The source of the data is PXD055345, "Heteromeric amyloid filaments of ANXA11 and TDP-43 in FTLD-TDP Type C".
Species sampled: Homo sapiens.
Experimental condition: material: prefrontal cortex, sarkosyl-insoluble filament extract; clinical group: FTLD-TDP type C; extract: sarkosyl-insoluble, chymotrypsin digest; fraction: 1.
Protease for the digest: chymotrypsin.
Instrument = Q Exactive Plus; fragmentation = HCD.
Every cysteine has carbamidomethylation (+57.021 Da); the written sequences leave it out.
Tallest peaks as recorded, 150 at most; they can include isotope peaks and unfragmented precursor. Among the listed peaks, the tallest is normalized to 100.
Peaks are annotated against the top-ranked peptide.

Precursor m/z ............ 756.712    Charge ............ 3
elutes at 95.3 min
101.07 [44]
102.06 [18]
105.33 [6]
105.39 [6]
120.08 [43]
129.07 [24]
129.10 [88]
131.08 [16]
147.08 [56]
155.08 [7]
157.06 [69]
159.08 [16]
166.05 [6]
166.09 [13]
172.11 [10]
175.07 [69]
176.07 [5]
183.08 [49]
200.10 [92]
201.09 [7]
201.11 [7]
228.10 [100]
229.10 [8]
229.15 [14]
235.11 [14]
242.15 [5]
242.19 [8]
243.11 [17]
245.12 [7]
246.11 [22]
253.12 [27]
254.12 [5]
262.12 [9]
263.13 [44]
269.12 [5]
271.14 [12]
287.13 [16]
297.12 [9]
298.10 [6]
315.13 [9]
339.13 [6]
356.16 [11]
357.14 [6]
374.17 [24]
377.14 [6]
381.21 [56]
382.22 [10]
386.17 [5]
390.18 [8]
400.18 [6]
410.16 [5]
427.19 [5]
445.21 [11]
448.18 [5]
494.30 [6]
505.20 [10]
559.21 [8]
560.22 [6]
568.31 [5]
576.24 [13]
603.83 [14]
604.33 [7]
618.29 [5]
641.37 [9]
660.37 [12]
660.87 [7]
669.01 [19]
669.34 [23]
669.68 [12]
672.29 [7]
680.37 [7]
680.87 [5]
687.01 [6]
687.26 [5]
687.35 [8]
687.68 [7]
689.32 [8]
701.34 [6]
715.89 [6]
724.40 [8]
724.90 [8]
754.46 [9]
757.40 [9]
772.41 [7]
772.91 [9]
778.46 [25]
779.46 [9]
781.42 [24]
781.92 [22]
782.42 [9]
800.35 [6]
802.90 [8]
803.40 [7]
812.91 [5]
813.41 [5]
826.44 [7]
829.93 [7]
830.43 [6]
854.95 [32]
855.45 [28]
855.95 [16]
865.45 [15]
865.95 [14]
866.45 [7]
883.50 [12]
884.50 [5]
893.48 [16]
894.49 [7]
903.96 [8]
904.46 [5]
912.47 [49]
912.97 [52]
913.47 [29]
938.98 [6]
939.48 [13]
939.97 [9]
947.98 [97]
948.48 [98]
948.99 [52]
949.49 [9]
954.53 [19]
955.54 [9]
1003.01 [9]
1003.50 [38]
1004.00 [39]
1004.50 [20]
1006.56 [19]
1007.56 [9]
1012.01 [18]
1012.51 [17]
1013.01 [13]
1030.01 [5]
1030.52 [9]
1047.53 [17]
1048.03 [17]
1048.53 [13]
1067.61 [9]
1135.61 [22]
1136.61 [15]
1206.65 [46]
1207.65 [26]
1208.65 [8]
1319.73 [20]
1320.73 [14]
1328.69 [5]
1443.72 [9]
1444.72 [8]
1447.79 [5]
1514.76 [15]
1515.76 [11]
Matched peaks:
y1 +F	166.09
y2 +S	253.12
y3 +K	381.21
y4 +I	494.30
y6 +RQ	778.46
y7 +D	893.48
y8 +L	1006.56
y9 +E	1135.61
y9^2	568.31
y10 +A	1206.65
y10^2	603.83
y11 +L	1319.73
y11^2	660.37
y12 +Q	1447.79
y12^2	724.40
y13^2 +N	781.42
y14^2 +F	854.95
y15^2 +D	912.47
y16^2 +A	947.98
y17^2 +Q	1012.01
y18^2 +A	1047.53
b2 +SS	175.07
b3 +A	246.11
b4 +Q	374.17
b6 +AD	560.22
y2-H2O	235.11
y12-NH3^2	715.89
y13-H2O^2	772.41
y13-NH3^2	772.91
y15-NH3^2	903.96
y16-H2O^2	938.98
y16-NH3^2	939.48
y17-H2O^2	1003.01
y17-NH3^2	1003.50
b2-H2O	157.06
b3-H2O	228.10
b4-H2O	356.16
b4-NH3	357.14
a2	147.08
int SA-CO	131.08
int SA	159.08
int AQ-CO	172.11
int AE-H2O	183.08
int AQ	200.10
int AE	201.09
int QL	242.15
int IK	242.19
int NQ	243.11
int FN	262.12
int SAQ-H2O	269.12
int AQA	271.14
int SAQ	287.13
int QAD	315.13
int DFN	377.14
int AQAD	386.17
int FNQ	390.18
int ADFN	448.18
int DFNQ	505.20
imm. Q	101.07
imm. E	102.06
imm. F	120.08
b2 isotope	176.07
int AQ isotope	201.11
b3-H2O isotope	229.10
y3 isotope	382.22
y10^2 isotope	604.33
y11^2 isotope	660.87
y12^2 isotope	724.90
y6 isotope	779.46
y13^2 isotope	781.92
y13^2 2nd isotope	782.42
y14^2 isotope	855.45
y14^2 2nd isotope	855.95
y7 isotope	894.49
y15-NH3^2 isotope	904.46
y15^2 isotope	912.97
y15^2 2nd isotope	913.47
y16-NH3^2 isotope	939.97
y16^2 isotope	948.48
y16^2 2nd isotope	948.99
y16^2 3rd isotope	949.49
y17-NH3^2 isotope	1004.00
y17-NH3^2 2nd isotope	1004.50
y8 isotope	1007.56
y17^2 isotope	1012.51
y17^2 2nd isotope	1013.01
y18^2 isotope	1048.03
y18^2 2nd isotope	1048.53
y9 isotope	1136.61
y10 isotope	1207.65
y10 2nd isotope	1208.65
y11 isotope	1320.73
Sequence: SSAQADFNQLAELDRQIKSF
Match confidence: 99%
Other candidates: none
Mods: none
Share of listed intensity explained: 76%
Bond coverage: 17 of 19
Organism: Homo sapiens